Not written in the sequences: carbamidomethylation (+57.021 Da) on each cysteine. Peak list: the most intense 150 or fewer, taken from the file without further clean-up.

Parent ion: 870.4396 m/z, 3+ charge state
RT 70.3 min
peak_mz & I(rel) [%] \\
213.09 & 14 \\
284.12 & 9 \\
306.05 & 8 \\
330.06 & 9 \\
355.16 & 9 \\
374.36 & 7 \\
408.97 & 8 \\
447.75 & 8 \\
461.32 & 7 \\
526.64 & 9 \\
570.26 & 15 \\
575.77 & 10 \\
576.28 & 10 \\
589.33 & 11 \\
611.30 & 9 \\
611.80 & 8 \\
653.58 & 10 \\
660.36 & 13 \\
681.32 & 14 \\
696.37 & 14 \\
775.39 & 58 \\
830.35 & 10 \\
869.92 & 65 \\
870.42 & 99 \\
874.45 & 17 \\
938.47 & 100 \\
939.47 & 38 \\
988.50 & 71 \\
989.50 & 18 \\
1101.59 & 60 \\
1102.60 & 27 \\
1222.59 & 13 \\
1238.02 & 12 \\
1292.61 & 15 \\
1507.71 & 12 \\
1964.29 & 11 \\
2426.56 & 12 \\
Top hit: RPDVVENQPDAASQLNVDASGNLAK as its M+1 isotope (probable)
Modifications: none; Monoisotopic mass: 2607.2889 Da; Matched intensity: 64%; Protein: Methionine adenosyltransferase 2 subunit beta (MAT2B, Q9NZL9); Taxon: Homo sapiens; Order taken from the database: R1-E6, N7-Q8, P9-D10, S13-Q14, S20-K25
Peak annotations: internal PD 213.09, internal PDA 284.12, internal PDAA 355.16, b10^2 575.77, y6 589.33, b11^2 611.30, b11^2 M+1 611.80, y7 660.36, b13-H2O^2 681.32, b6 696.37, y8 775.39, y9 874.45, b8 938.47, b8 M+1 939.47, y10 988.50, y10 M+1 989.50, y11 1101.59, y11 M+1 1102.60, b24-H2O^2 1222.59, b12 1292.61, b14 1507.71

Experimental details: Source organism: Homo sapiens. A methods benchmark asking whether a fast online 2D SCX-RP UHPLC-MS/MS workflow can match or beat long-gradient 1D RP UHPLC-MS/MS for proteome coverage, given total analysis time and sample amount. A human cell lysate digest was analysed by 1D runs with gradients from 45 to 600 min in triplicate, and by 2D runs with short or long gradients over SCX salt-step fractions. Recorded for this sample: material: cell lysate tryptic digest; method: 1D RP UHPLC-MS/MS, 180 min gradient. Digestion: trypsin. These are HCD spectra.